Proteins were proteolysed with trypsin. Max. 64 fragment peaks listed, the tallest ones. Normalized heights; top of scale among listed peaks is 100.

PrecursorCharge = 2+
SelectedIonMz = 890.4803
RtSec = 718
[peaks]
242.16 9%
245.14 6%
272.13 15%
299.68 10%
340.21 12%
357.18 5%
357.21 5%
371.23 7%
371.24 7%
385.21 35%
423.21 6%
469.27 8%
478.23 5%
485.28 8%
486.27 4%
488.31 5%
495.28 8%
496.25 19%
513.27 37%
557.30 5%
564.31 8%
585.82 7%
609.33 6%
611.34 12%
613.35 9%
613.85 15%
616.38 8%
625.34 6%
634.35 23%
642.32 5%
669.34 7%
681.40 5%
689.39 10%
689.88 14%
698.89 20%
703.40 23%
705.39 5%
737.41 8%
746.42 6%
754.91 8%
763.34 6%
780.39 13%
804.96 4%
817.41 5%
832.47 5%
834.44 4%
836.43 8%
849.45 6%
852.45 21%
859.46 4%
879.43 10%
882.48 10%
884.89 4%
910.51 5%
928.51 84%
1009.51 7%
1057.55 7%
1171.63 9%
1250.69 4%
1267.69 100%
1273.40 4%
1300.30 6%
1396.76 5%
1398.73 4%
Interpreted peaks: {"a4": 357.21, "y3-18": 371.23, "b4": 385.21, "y4": 488.31, "b5-17": 496.25, "b5": 513.27, "y10^2": 585.82, "y11-18^2": 625.34, "y11^2": 634.35, "y12-18^2": 689.39, "y6": 703.40, "b7-18": 705.39, "y13^2": 754.91, "b8-18": 834.44, "b8": 852.45, "y8-18": 910.51, "y8": 928.51, "y9": 1057.55, "y11-17": 1250.69, "y11": 1267.69}
Suggested sequence: DGVIQPLEPQSQVELK, 99%
Modified residues: none; Elemental formula: C78H130N20O27; Theoretical neutral mass: 1778.9414 Da; Error: +2.6 ppm; Intensity explained: 55%; Cleavages seen: 8 of 15; Measured neutral mass: 1778.946 Da